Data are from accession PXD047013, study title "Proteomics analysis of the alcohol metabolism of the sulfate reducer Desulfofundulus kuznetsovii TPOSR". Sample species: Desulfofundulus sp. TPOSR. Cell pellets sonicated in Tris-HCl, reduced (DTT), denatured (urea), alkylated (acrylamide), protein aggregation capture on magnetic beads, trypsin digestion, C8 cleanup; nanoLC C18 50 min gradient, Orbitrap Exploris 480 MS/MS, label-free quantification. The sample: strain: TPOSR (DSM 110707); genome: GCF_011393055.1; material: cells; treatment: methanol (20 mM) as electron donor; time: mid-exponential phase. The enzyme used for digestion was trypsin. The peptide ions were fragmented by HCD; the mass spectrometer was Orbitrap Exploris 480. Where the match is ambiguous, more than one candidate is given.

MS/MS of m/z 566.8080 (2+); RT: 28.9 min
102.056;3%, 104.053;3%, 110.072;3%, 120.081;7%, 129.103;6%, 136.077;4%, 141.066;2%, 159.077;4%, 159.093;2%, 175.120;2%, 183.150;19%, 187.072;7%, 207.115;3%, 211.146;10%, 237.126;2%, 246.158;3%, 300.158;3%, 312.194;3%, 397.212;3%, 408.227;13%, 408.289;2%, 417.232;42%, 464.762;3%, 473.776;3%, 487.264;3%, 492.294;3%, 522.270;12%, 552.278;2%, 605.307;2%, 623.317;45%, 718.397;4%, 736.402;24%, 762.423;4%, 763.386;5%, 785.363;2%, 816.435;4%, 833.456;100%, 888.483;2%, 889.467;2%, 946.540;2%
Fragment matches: 246.158 is y2 +RA, 522.270 is y4 +FE, 623.317 is y5 +T, 736.402 is y6 +L, 833.456 is y7 +P, 417.232 is y7(2+), 946.540 is y8 +I, 473.776 is y8(2+), 187.072 is b2 +AD, 300.158 is b3 +I, 397.212 is b4 +P, 605.307 is y5-H2O, 718.397 is y6-H2O, 816.435 is y7-NH3, 408.227 is y7-H2O(2+), 159.077 is a2, 183.150 is internal IP-CO, 211.146 is internal IP, 312.194 is internal PLT, 102.056 is Imm-E, 120.081 is Imm-F
Candidate: ADIPLTFERA, probability 99%
Precursor error: +8.0 ppm; Backbone bonds with an ion: 6 of 9; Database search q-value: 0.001; Protein: Flotillin-like protein FloA (floA, A0A1M6AAI3); Position in protein: 102-111; Observed mass: 1131.601 Da